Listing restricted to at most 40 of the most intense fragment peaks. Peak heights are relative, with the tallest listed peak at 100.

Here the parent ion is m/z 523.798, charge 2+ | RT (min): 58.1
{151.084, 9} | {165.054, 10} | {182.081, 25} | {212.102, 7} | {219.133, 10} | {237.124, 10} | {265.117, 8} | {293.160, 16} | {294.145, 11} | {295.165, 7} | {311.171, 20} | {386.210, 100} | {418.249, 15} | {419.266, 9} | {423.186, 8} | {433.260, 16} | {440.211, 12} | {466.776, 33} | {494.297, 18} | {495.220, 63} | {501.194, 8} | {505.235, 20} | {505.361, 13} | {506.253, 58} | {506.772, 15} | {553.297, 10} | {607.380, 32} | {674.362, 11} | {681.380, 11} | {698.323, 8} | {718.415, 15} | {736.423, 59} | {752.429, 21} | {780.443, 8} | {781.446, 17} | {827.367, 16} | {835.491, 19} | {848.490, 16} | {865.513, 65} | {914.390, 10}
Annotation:
182.081	y(1)
212.102	b(2)
293.160	b(3)-18
294.145	b(3)-17
295.165	y(2)
311.171	b(3)
418.249	y(7)^2+
423.186	b(4)-17
433.260	b(8)^2+
440.211	b(4)
466.776	y(8)^2+
494.297	y(4)
553.297	b(5)
607.380	y(5)
718.415	y(6)-18
736.423	y(6)
752.429	b(7)
835.491	y(7)
848.490	b(8)-17
865.513	b(8)
Top candidate: NPVELKALY (high, 99%)
Modifications: none | Formula: C49H79N11O14 | Share of listed intensity explained: 51% | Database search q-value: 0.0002 | Measured neutral mass: 1045.581 Da | Stretches of unproven order: K6-A7

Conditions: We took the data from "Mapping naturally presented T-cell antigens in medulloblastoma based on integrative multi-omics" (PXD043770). Organism: Homo sapiens. Sample conditions: material: brain tumor tissue; clinical group: medulloblastoma; extract: HLA class I immunoprecipitation (W6/32). Protease treatment was omitted before the peptides were measured. Mass spectrometer Orbitrap Fusion Lumos, fragmentation CID.